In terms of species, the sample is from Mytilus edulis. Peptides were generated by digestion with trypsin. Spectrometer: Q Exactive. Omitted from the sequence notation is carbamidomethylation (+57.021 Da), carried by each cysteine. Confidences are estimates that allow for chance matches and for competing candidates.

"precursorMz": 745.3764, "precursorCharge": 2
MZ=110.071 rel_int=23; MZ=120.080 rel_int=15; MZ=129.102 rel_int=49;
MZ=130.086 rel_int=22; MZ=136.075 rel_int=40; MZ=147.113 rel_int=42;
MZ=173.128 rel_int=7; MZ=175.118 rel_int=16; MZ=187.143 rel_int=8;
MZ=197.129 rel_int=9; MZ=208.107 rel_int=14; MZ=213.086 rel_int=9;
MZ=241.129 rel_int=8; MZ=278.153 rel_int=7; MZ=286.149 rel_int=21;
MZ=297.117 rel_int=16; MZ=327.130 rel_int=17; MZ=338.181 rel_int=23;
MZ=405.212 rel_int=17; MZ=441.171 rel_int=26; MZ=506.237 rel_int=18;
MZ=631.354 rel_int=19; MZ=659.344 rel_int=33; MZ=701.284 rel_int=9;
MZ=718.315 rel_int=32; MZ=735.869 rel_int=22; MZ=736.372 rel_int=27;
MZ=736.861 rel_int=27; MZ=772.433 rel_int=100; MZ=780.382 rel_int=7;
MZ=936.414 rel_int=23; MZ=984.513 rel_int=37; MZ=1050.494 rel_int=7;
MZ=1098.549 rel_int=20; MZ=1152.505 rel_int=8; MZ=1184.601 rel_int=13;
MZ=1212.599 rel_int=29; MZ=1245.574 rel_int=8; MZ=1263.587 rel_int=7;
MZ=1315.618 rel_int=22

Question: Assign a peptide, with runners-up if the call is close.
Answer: REPYLLPDNNMK 99%

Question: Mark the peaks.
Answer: 129.102 = y1-H2O; 130.086 = y1-NH3; 136.075 = imm Y; 147.113 = y1; 213.086 = int(PD); 278.153 = y2; 286.149 = b2; 327.130 = int(PDN); 441.171 = int(PDNN); 506.237 = y4; 631.354 = a5; 659.344 = b5; 701.284 = y6-NH3; 718.315 = y6; 736.372 = precursor-H2O++; 736.861 = precursor-NH3++; 772.433 = b6; 984.513 = b8; 1098.549 = b9; 1184.601 = a10; 1212.599 = b10; 1315.618 = y11-H2O

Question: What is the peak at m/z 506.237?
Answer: Assignment for m/z 506.237: y4, i.e. the last 4 residues (NNMK), charge 1+.

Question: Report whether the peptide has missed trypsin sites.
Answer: Missed sites: 1, after R1.

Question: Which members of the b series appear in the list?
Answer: b2, b5, b6, b8, b9 and b10.

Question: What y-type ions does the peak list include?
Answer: y1, y2, y4 and y6.